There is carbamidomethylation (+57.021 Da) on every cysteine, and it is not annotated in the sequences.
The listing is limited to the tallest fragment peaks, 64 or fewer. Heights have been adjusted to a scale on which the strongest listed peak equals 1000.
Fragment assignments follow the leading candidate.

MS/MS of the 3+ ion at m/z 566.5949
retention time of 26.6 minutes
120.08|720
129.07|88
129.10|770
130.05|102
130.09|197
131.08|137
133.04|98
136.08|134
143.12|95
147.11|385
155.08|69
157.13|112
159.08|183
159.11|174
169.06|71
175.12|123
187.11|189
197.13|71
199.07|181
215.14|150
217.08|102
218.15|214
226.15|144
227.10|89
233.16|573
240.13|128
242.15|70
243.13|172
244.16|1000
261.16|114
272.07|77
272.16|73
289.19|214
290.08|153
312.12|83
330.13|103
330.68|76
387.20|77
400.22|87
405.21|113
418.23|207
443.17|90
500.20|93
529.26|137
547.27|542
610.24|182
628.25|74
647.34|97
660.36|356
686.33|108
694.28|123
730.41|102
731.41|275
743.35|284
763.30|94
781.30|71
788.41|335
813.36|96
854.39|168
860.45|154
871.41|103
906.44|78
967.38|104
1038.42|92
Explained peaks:
ion	m/z
y1	147.11
y2	218.15
y3	289.19
y4	418.23
y5	547.27
y6	660.36
y6^2	330.68
y8	788.41
b3	405.21
b5	694.28
b8	967.38
b9	1038.42
y1-H2O	129.10
y1-NH3	130.09
y3-NH3	272.16
y4-H2O	400.22
y5-H2O	529.26
b3-H2O	387.20
b6-H2O	763.30
internal-GAI	242.15
internal-EEA-H2O	312.12
internal-EEA	330.13
Imm-F	120.08
Imm-C(cam)	133.04
Match: KFECESEGAIEEAAK
How sure: very high, 99%
Lower-ranked matches: none in contention
Chemical formula: C71H112N18O28S | Cleavages seen: 10 of 14 | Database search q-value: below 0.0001 | Species: Phaeodactylum tricornutum | Neutral mass: 1696.763 Da

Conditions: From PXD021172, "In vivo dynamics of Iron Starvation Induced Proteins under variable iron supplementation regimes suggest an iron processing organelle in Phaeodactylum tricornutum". Taxon: Phaeodactylum tricornutum. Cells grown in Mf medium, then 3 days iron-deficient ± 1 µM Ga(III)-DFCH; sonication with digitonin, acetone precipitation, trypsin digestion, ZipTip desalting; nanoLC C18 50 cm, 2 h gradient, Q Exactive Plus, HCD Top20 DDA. Conditions of this sample: material: cells. Proteins were proteolysed with trypsin. Mass spectrometer used: Q Exactive Plus.